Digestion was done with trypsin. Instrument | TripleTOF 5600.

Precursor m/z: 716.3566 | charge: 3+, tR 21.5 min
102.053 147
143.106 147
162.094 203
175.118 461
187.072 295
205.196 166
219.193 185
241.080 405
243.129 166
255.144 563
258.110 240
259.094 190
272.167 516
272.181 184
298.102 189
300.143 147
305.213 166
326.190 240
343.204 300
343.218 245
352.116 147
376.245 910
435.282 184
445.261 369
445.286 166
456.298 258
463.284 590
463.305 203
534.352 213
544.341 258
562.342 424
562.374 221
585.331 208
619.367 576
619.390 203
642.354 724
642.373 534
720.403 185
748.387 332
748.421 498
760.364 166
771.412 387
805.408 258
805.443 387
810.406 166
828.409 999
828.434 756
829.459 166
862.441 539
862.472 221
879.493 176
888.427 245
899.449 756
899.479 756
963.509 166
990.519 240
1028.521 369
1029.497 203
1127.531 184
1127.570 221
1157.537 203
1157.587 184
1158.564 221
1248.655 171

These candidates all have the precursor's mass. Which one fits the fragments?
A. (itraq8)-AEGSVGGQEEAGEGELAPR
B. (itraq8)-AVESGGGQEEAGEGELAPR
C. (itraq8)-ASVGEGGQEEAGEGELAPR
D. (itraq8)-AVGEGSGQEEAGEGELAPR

C, namely (itraq8)-ASVGEGGQEEAGEGELAPR. Count of matched b and y ions: 16 for A, 16 for B, 19 for C and 15 for D.

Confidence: 99%
Ions assigned:
102.053	imm E
175.118	y1
187.072	internal GE
241.080	internal EE-H2O
255.144	y2-NH3
259.094	internal EE
272.167	y2
305.213	whole tag
343.204	y3
376.245	b1
435.282	a2
456.298	y4
463.284	b2
534.352	a3
544.341	b3-H2O
562.342	b3
585.331	y5
619.367	b4
642.354	y6
748.421	b5
771.412	y7
805.443	b6
810.406	y8-H2O
828.409	y8
862.472	b7
899.449	y9
990.519	b8
1028.521	y10
1157.537	y11